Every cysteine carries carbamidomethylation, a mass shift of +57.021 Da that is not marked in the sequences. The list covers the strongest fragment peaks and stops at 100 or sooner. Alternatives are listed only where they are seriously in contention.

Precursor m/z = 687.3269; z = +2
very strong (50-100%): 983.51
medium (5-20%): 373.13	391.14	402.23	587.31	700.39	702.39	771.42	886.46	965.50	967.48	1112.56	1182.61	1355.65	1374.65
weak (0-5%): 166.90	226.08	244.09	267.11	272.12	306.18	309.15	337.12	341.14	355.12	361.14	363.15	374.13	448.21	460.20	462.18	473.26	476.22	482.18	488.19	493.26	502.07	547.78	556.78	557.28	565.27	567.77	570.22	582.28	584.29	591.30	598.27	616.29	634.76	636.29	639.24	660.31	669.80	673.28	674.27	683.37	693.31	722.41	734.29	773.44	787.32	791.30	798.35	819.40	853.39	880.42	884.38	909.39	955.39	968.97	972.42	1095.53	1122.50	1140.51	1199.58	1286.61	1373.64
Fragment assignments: 983.51 (y10), 402.23 (y4), 700.39 (y7), 391.14 (b4), 587.31 (y6), 886.46 (y9), 771.42 (y8), 965.50 (y10-H2O), 1112.56 (y11), 373.13 (b4-H2O), 1373.64 (parent), 473.26 (y5), 1199.58 (y12), 582.28 (int(PDALNA)), 972.42 (b10), 1286.61 (y13), 674.27 (b7), 683.37 (y7-NH3), 955.39 (b10-NH3), 488.19 (b5), 1140.51 (b12), 460.20 (a5), 1122.50 (b12-H2O), 591.30 (y12-H2O^2), 556.78 (y11^2), 244.09 (b3-H2O), 363.15 (a4), 547.78 (y11-H2O^2), 1095.53 (y11-NH3)
Plausible peptides:
  SSSEPDALNAPASK (high, 99%)
Modified residues: none
Formula: C56H92N16O24
Monoisotopic mass: 1372.6470 Da
Precursor mass error: -5.7 ppm
Bonds covered: 11 of 13
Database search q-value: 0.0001
From protein: AMP-activated protein kinase glycogen-binding domain-containing protein (PDIGIT_LOCUS15635, A0A9W4USU9)
Protein positions: 747-760
Species: Periconia digitata
Precursor neutral mass: 1372.639 Da
Residues whose order the peaks leave open: P11-A12, S13-K14

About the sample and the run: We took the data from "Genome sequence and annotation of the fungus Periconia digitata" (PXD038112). Species: Periconia digitata. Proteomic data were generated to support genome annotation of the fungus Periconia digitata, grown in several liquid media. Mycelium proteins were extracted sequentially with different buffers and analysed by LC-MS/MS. Sample details: strain: Y3 (CNCM I-4278); material: mycelium. Proteins were subjected to digestion with trypsin. The peptides were measured on timsTOF Pro.